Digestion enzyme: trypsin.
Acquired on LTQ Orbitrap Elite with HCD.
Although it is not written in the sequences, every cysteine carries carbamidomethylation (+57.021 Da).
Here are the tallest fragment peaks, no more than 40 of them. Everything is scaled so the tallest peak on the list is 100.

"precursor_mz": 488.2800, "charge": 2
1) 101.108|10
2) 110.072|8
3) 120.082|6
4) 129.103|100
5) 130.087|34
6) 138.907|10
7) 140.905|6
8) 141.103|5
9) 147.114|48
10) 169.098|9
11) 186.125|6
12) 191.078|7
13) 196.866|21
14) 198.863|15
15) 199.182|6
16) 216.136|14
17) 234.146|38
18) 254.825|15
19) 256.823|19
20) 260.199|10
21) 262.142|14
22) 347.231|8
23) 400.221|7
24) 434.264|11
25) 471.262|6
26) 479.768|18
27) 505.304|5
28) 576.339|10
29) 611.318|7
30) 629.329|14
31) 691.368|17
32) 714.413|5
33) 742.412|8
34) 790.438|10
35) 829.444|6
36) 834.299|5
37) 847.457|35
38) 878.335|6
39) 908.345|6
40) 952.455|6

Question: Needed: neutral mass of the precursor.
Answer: The value is 974.545 Da, the product of (m/z − 1.00728) and 2.

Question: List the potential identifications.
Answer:
1. KGVDAASLSK: near certain, 99%

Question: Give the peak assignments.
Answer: 101.108 a1; 129.103 y1-H2O; 130.087 y1-NH3; 147.114 y1; 169.098 b2-NH3; 186.125 b2; 216.136 y2-H2O; 234.146 y2; 347.231 y3; 400.221 b4; 434.264 y4; 471.262 b5; 479.768 p-NH3++; 505.304 y5; 576.339 y6; 611.318 b7-H2O; 629.329 b7; 691.368 y7; 742.412 b8; 790.438 y8; 829.444 b9; 847.457 y9

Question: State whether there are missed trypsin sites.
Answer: 1, C-terminal to K1.

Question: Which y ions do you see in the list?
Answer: y1, y2, y3, y4, y5, y6, y7, y8 and y9.

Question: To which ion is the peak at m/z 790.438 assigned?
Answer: Peak at m/z 790.438, assigned y8: the last 8 residues (VDAASLSK), charge 1+.

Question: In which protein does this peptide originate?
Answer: acetyl-CoA C-acyltransferase (POT1, A0A1D8PRL6), residues 241 to 250.